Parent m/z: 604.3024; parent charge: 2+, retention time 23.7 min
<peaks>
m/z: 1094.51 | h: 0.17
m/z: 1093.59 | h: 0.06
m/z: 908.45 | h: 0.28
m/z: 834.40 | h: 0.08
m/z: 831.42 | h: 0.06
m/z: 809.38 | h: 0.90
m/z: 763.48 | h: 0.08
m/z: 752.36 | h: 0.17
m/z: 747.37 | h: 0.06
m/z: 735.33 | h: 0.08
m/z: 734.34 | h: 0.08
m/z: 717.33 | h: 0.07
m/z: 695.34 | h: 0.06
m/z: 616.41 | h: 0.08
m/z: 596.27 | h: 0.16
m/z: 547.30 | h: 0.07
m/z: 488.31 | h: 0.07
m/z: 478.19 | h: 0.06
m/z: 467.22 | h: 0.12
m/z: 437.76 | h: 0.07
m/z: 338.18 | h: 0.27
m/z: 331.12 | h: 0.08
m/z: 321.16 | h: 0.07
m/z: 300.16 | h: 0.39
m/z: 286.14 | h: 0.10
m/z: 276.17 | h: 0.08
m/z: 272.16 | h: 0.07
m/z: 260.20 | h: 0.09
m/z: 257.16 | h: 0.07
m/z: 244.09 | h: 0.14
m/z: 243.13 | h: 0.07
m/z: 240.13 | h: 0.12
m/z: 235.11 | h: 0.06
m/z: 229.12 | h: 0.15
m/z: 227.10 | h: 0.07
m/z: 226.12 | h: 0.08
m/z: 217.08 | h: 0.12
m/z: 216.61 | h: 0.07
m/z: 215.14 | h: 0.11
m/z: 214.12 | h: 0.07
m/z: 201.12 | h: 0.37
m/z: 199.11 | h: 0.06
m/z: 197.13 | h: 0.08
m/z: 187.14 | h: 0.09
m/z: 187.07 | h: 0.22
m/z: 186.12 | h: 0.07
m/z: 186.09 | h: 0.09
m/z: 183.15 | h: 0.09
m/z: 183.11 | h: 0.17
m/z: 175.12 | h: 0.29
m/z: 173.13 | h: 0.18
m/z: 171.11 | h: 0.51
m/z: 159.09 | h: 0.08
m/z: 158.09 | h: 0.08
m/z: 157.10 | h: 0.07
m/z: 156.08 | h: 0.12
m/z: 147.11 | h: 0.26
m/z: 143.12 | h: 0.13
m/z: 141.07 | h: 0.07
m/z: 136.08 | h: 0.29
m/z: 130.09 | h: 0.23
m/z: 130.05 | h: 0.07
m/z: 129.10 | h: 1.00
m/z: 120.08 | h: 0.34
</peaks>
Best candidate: LGEVGGVEEYR 99%
Modifications: none | Calculated monoisotopic mass: 1206.5881 Da | Explained intensity: 61% | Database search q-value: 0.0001 | Peptide ends: one end was not made by the enzyme
Peak labels: 175.12 = y1 | 338.18 = y2 | 467.22 = y3 | 596.27 = y4 | 695.34 = y5 | 752.36 = y6 | 809.38 = y7 | 908.45 = y8 | 1094.51 = y10 | 171.11 = b2 | 300.16 = b3 | 158.09 = y1-NH3 | 321.16 = y2-NH3 | 734.34 = y6-H2O | 735.33 = y6-NH3 | 143.12 = a2 | 272.16 = a3 | 129.10 = int VG-CO | 157.10 = int VG | 187.07 = int GE | 201.12 = int EV-CO | 214.12 = int VGG | 229.12 = int EV | 286.14 = int GEV | 136.08 = Y immonium

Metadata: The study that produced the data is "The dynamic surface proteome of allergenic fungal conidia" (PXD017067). Recorded for this sample: organism: Alternaria alternata; material: resting conidia. The peptides come from proteins digested with trypsin. Instrument of acquisition: Q Exactive.